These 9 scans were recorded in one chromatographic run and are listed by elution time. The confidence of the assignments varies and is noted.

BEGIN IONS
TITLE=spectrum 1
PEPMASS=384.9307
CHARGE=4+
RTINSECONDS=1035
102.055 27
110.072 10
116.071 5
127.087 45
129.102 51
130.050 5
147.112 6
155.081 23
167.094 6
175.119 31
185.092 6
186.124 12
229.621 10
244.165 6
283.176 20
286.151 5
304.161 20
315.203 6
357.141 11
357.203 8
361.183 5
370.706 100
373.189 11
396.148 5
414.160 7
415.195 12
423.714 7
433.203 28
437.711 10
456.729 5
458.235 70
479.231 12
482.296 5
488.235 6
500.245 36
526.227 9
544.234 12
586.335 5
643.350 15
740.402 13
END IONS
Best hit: KH[Carbamidomethyl]HLDGETEEER 0.25 or KHH[Carbamidomethyl]LDGETEEER 0.25 or KHHLD[Carbamidomethyl]GETEEER 0.10 or another sequence or form 0.40
The fragments leave the site open.
Explained peaks under the best match:
imm. E 102.055
imm. H 110.072
y1 175.119
y2-18 286.151
y2 304.161
b6^2 373.189
y3-18 415.195
y3 433.203
b7^2 437.711
b8-18^2 479.231
b8^2 488.235
y4-18 544.234

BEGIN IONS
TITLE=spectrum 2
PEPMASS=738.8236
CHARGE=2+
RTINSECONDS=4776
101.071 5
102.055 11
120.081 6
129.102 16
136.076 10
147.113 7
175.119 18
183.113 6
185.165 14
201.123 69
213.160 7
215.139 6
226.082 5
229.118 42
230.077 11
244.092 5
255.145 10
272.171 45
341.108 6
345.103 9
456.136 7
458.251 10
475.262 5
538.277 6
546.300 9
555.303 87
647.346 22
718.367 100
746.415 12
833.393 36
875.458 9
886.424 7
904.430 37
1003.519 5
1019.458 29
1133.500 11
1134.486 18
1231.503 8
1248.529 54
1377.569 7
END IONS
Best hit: VENN[Deamidated]DADYPWPR 0.75 or VEN[Deamidated]NDADYPWPR 0.20
The fragments leave the site open.
Protein: Uroplakin-1b (Upk1b, Q9Z2C6)
Explained peaks under the best match:
imm. E 102.055
imm. Y 136.076
y1 175.119
a2 201.123
EN-18 internal 226.082
b2 229.118
NN[Deamidated] internal 230.077
EN internal 244.092
y2-17 255.145
y2 272.171
NN[Deamidated]D internal 345.103
y3 458.251
y4-17 538.277
y4 555.303
y5 718.367
y6 833.393
y7-18 886.424
y7 904.430
y8 1019.458
y9 1134.486
y10-17 1231.503
y10 1248.529
y11 1377.569

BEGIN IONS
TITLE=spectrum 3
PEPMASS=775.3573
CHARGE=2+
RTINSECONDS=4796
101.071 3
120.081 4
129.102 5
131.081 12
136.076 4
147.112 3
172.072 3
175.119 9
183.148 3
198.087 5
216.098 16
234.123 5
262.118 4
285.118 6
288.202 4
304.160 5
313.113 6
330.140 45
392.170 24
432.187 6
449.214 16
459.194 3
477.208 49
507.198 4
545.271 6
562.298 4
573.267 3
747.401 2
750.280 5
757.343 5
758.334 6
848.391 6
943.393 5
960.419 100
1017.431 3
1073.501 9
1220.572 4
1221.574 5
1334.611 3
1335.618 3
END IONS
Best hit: [Carbamidomethyl]-TGNFIPINEDGC[Carbamidomethyl]R 0.70 or another sequence or form 0.30
Explained peaks:
imm. F 120.081
a1 131.081
GN internal 172.072
y1 175.119
b2-18 198.087
b2 216.098
NF-28 internal 234.123
NF internal 262.118
b3-17 313.113
b3 330.140
y3 392.170
y7^2 432.187
a4 449.214
b4-18 459.194
b4 477.208
y4 507.198
b5-17 573.267
y6 750.280
y8-17 943.393
y8 960.419
y9 1073.501
y10 1220.572
y10 isotope 1221.574
y11 1334.611
y11 isotope 1335.618

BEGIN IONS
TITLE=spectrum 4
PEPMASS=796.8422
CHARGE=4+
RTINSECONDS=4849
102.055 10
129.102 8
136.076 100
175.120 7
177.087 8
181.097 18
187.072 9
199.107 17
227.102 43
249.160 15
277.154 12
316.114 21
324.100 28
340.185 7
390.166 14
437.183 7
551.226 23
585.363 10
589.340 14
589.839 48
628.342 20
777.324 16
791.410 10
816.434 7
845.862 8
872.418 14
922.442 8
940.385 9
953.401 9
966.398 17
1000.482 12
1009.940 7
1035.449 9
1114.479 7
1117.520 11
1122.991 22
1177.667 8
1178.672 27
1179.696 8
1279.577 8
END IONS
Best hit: YC[Carbamidomethyl]LNPEYPELSEPTHNHHPHNYYN[Deamidated]SA 0.45 or YC[Carbamidomethyl]LNPEYPELSEPTHNHHPHN[Deamidated]YYNSA 0.40 or another sequence or form 0.15
The fragments leave the site open.
Protein: Calponin-1 (Cnn1, Q08091)
Explained peaks under the best match:
imm. E 102.055
imm. Y 136.076
y2 177.087
b2 324.100
PEL internal 340.185
PEY internal 390.166
b3 437.183
b4 551.226
b6 777.324
b7 940.385
y16^2 953.401
y8 966.398
y17^2 1009.940
y19-17^2 1114.479
y19^2 1122.991
b10 1279.577

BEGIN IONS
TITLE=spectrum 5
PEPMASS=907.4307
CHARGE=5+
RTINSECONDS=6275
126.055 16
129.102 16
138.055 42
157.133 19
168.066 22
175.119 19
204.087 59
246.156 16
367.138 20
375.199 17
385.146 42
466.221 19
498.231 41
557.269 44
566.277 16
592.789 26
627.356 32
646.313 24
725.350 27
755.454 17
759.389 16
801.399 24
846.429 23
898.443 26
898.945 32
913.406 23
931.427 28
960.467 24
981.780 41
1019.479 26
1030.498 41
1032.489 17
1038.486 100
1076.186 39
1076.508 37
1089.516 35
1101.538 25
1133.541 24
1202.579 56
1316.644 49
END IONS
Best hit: none found

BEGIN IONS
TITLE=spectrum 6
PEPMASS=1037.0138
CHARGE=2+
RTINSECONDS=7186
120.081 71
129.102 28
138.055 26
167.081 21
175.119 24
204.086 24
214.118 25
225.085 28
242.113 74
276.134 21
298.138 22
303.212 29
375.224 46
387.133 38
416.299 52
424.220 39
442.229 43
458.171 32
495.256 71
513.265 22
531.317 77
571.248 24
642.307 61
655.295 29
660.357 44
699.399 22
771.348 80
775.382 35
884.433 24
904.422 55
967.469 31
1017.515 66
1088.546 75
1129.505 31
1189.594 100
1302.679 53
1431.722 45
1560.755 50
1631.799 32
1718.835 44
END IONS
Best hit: [Carbamidomethyl]-SPLSAEELTAIEDEGVLDK 0.40 or another sequence or form 0.60
Explained peaks:
y1-18 129.102
a2 214.118
b2 242.113
y3 375.224
b4-18 424.220
b4 442.229
b5-18 495.256
b5 513.265
y5 531.317
b6 642.307
y6 660.357
b7 771.348
y7 775.382
b8 884.433
y8 904.422
b9-18 967.469
y9 1017.515
y10 1088.546
y11 1189.594
y12 1302.679
y13 1431.722
y14 1560.755
y15 1631.799
y16 1718.835

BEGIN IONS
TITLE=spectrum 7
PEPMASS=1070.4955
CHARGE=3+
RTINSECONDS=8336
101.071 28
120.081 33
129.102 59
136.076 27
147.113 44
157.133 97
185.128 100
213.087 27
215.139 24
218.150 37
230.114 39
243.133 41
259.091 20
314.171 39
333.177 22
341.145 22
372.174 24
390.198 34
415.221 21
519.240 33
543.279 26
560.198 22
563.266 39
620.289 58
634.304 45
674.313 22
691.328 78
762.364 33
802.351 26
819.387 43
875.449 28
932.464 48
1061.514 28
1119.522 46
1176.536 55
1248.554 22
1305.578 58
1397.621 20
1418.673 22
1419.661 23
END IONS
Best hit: ALETQMEEMKTQLEELEDELQATED[Carbamidomethyl]AK 0.40 or ALETQMEEMKTQLEELEDELQATE[Carbamidomethyl]DAK 0.30 or another sequence or form 0.30
The fragments leave the site open.
Explained peaks under the best match:
imm. Q 101.071
y1-18 129.102
y1 147.113
a2 157.133
b2 185.128
LE-28 internal 215.139
y2 218.150
TQ internal 230.114
LE internal 243.133
EE internal 259.091
b3 314.171
LEE internal 372.174
y3 390.198
b4 415.221
y4 519.240
b5 543.279
y5 620.289
b6 674.313
y6 691.328
y7-17 802.351
y7 819.387
y8 932.464
y9 1061.514
y10 1176.536
y11 1305.578
y12 1418.673

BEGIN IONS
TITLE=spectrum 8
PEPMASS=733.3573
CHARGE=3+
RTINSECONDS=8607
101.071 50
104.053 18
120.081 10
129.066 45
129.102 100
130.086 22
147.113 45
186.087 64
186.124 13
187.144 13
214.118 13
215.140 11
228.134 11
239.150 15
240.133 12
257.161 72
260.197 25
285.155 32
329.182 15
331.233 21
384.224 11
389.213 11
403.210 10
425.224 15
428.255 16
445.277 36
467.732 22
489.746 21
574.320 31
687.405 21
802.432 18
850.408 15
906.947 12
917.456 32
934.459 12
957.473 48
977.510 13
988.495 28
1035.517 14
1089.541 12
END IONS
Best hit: GAGVTLNVLEMTADDLENALK + an aluminium ion in place of three protons (+23.958 Da) (site open) 0.90
Explained peaks:
a2 101.071
imm. M 104.053
b2 129.066
y1-18 129.102
y1-17 130.086
y1 147.113
b3 186.087
NV-28 internal 186.124
TL-28 internal 187.144
NV internal 214.118
TL internal 215.140
LN internal 228.134
a4 257.161
y2 260.197
b4 285.155
TLN internal 329.182
y3 331.233
y4-17 428.255
y4 445.277
y5 574.320
y6 687.405
y7 802.432
y8 917.456
y9 988.495
y10 1089.541

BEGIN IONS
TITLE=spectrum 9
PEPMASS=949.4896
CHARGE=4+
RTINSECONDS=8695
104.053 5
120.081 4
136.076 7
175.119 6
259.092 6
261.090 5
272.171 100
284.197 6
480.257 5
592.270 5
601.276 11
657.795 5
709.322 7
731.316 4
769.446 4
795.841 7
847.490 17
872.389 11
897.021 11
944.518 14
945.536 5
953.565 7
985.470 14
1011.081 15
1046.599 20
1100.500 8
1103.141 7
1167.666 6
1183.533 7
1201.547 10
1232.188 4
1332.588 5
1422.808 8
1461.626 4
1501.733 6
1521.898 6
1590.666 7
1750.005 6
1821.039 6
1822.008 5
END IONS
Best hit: HTIQGD[Carbamidomethyl]YIDTMEEIADLVGVRPNILPLVFTDPR 0.60 or H[Carbamidomethyl]TIQGDYIDTMEEIADLVGVRPNILPLVFTDPR 0.10 or another sequence or form 0.30
The fragments leave the site open.
Explained peaks under the best match:
imm. M 104.053
imm. F 120.081
imm. Y 136.076
y1 175.119
EE internal 259.092
ME internal 261.090
y2 272.171
b4 480.257
b10-18^2 592.270
b10^2 601.276
b11-18^2 657.795
b6 709.322
b12^2 731.316
y13^2 769.446
b13^2 795.841
y15^2 847.490
b7 872.389
y16^2 897.021
y8 944.518
y17^2 953.565
b8 985.470
y18^2 1011.081
y19^2 1046.599
b9 1100.500
y20^2 1103.141
y21^2 1167.666
b10-18 1183.533
b10 1201.547
y22^2 1232.188
b11 1332.588
b12 1461.626
b13 1590.666

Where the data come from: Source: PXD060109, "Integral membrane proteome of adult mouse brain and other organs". The material is from Mus musculus. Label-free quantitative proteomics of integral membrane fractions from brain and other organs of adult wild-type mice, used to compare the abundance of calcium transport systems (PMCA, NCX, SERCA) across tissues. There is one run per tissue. Recorded for this sample: genotype: wild type; material: bladder; extract: integral membrane fraction (carbonate-extracted); time: adult. Protein cleavage by trypsin.